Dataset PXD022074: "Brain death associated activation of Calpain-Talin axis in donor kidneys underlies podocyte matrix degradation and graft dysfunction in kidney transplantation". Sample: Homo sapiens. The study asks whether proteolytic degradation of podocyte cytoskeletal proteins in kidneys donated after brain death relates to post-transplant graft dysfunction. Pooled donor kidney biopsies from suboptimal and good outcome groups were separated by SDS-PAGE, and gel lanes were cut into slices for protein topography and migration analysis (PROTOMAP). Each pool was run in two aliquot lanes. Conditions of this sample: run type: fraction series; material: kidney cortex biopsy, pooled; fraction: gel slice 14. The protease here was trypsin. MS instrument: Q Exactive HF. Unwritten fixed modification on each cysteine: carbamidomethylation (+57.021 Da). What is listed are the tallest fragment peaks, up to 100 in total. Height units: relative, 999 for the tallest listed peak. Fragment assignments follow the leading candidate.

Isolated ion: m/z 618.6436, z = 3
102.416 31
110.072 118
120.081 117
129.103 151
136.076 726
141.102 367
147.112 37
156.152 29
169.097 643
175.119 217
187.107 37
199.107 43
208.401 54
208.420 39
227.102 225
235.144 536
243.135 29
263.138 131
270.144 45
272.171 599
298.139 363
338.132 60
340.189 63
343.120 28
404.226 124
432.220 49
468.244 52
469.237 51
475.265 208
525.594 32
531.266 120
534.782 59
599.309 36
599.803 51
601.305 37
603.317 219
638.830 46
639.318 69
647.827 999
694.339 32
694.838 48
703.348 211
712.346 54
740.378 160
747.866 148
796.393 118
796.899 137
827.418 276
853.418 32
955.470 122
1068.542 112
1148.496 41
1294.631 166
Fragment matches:
y1 +R 175.119
y4 +SAA 404.226
y5 +A 475.265
y6 +Q 603.317
y7 +H 740.378
y8 +S 827.418
y9 +Q 955.470
y10 +L 1068.542
y10^2+ 534.782
y11^2+ +E 599.309
y12 +P 1294.631
y12^2+ 647.827
y13^2+ +E 712.346
y14^2+ +A 747.866
y15^2+ +P 796.393
y15^3+ 531.266
b2 +VY 263.138
y9-18^2+ 469.237
y12-18^2+ 638.830
y13-18^2+ 703.348
b6-18 639.318
a2 235.144
internal PA-28 141.102
internal PA 169.097
internal EP-28 199.107
internal EP 227.102
internal EL 243.135
internal PAE 298.139
internal PEL 340.189
internal PELQ 468.244
imm H 110.072
imm Y 136.076
y15^2+ isotope 796.899
Match: VYPAEPELQSHQASAAR
Estimated confidence: very high
Modified residues: none | Molecular formula: C80H124N24O27 | Theoretical neutral mass: 1852.9068 Da | Precursor mass error: +1.2 ppm | Cleavages seen: 13 of 16 | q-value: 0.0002 | Source protein: Acyl-CoA dehydrogenase family member 10 (ACAD10, Q6JQN1) | Position in protein: 678-694 | Observed mass: 1852.909 Da | Order not fixed by the main ion series: V1-Y2, S14-A16